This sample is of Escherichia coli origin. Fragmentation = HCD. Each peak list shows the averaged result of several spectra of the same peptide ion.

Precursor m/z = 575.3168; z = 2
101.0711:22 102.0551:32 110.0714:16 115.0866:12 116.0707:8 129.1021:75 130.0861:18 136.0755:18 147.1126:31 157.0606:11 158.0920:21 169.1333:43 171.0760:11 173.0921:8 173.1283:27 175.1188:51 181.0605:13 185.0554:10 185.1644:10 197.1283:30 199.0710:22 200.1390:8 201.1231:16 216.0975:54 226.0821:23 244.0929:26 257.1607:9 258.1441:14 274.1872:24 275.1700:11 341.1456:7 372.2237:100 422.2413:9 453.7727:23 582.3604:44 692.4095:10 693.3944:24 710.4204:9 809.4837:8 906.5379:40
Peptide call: NEPVQPIPQK
ID confidence: near certain
Modified residues: none
Formula: C51H84N14O16
Calculated mass: 1148.6190 Da
Share of listed intensity explained: 69%
Cleavages seen: 7 of 9
From protein: Cytochrome c peroxidase Ccp (ccp, P37197)
Protein positions: 170-179
Order taken from the database: N1-E2, P6-I7
Interpreted peaks:
101.0711 22 imm. Q
102.0551 32 imm. E
110.0714 16 ?
115.0866 12 ?
116.0707 8 ?
129.1021 75 y1-H2O
130.0861 18 y1-NH3
136.0755 18 ?
147.1126 31 y1
157.0606 11 ?
158.0920 21 ?
169.1333 43 int(PV-CO)
171.0760 11 ?
173.0921 8 ?
173.1283 27 ?
175.1188 51 ?
181.0605 13 ?
185.0554 10 ?
185.1644 10 ?
197.1283 30 int(PV)
199.0710 22 ?
200.1390 8 ?
201.1231 16 ?
216.0975 54 a2
226.0821 23 b2-H2O
244.0929 26 b2
257.1607 9 y2-H2O
258.1441 14 y2-NH3
274.1872 24 ?
275.1700 11 y2
341.1456 7 b3
372.2237 100 y3
422.2413 9 int(PVQP)
453.7727 23 y8++
582.3604 44 y5
692.4095 10 ?
693.3944 24 y6-NH3
710.4204 9 y6
809.4837 8 y7
906.5379 40 y8